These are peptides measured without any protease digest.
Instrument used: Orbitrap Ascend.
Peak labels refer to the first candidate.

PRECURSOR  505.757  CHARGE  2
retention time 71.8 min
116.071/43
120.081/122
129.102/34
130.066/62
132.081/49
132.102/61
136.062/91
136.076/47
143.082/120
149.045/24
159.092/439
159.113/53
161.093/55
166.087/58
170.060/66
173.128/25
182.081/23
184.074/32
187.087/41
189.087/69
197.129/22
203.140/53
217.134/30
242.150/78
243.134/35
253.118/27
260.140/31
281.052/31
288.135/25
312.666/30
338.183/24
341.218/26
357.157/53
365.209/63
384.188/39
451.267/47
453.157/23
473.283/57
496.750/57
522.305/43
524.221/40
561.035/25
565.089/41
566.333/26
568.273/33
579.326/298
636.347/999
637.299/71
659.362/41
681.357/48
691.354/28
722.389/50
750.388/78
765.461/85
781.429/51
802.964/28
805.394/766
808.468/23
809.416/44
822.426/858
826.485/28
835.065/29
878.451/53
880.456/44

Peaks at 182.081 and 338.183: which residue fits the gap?
The residue matching the gap of 156.102 is arginine (R), residue mass 156.101.

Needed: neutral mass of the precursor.
1009.499 Da, calculated as (m/z − 1.00728) × 2.

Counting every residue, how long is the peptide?
It has 9 residues.

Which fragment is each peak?
182.08 → y1
338.18 → y2
451.27 → y3
522.31 → y4
579.33 → y5
636.35 → y6
822.43 → y7
189.09 → b2
805.39 → y7-NH3
357.16 → b3-H2O
161.09 → a2
496.75 → precursor-H2O++
242.15 → int GAL
260.14 → int TW-CO
288.14 → int TW
136.08 → imm(Y)
159.09 → imm(W)

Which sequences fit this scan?
STWGGALRY [very strong, 99%]

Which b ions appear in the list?
b2.

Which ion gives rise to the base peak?
Assignment for m/z 636.347: y6, i.e. the last 6 residues (GGALRY), charge 1+.